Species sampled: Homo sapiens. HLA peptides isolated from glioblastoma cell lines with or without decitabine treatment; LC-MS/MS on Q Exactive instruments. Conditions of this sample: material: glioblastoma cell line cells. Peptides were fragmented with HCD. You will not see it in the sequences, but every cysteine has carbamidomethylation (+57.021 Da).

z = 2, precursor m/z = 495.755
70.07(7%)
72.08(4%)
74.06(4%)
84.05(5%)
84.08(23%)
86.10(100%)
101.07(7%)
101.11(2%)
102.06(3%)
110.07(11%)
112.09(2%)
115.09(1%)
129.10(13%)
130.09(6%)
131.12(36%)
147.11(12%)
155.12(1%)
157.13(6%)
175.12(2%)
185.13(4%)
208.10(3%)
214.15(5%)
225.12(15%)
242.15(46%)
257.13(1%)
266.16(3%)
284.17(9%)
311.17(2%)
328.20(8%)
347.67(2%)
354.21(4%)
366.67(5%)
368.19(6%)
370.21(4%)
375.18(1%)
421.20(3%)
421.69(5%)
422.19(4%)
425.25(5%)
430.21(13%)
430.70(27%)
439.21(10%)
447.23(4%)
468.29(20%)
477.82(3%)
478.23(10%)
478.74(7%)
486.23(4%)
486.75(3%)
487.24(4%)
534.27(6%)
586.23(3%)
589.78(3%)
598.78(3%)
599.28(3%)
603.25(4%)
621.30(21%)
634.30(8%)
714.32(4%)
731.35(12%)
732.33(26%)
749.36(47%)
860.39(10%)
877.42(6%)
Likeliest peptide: LQQSSYHK
Match probability: 0.99
Other candidates: none found
Modified residues: none
Chemical formula: C43H67N13O14
Calculated monoisotopic mass: 989.4930 Da
Explained intensity: 71%
Bonds covered: 7 of 7
Source protein: Structural maintenance of chromosomes protein 2 (SMC2, O95347)
Species: Homo sapiens
Annotated peaks: y1 = 147.11 | y2 = 284.17 | y3 = 447.23 | y4 = 534.27 | y5 = 621.30 | y6 = 749.36 | y6 2+ = 375.18 | y7 = 877.42 | y7 2+ = 439.21 | b2 = 242.15 | b3 = 370.21 | y1-H2O = 129.10 | y1-NH3 = 130.09 | y2-H2O = 266.16 | y3-NH3 = 430.21 | y6-H2O = 731.35 | y6-NH3 = 732.33 | y6-NH3 2+ = 366.67 | y7-NH3 = 860.39 | y7-NH3 2+ = 430.70 | b2-NH3 = 225.12 | a2 = 214.15 | p-H2O 2+ = 486.75 | p-NH3 2+ = 487.24 | int(QQ) = 257.13 | imm Q-NH3 = 84.05 | imm K-NH3 = 84.08 | imm L/I = 86.10 | imm Q = 101.07 | imm K = 101.11 | imm H = 110.07